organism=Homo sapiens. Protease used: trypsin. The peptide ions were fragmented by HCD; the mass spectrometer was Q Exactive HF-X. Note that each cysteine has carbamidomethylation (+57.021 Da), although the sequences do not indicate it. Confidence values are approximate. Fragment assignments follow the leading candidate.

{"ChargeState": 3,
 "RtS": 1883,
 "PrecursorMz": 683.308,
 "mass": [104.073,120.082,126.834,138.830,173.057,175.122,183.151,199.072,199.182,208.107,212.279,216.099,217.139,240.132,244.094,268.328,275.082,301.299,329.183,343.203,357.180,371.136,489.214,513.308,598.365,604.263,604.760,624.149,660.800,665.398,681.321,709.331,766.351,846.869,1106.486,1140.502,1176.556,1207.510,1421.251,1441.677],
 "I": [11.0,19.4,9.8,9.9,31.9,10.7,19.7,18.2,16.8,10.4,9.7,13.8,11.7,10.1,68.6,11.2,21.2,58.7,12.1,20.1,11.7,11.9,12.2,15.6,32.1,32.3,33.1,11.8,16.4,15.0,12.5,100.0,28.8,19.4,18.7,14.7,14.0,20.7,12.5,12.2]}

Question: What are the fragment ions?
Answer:
mz,ion
175.122,y1 +R
681.321,y6
1106.486,y10
1207.510,y11 +T
604.263,y11(2+)
660.800,y12(2+) +I
709.331,y13(2+) +P
766.351,y14(2+) +N
173.057,b2 +N[+0.9840]G
244.094,b3 +A
357.180,b4 +L
216.099,a3
329.183,a4
275.082,internal CN
343.203,internal ITGA
120.082,F immonium
604.760,y11(2+) 13C

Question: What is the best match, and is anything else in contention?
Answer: N[+0.9840]GALCNPITGACHCAAGFR (high)

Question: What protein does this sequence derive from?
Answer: Multiple epidermal growth factor-like domains protein 10 (MEGF10, Q96KG7), residues 156 to 174.

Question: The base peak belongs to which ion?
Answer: What appears at m/z 709.331 is y13(2+), namely the last 13 residues (PITGACHCAAGFR), charge 2+.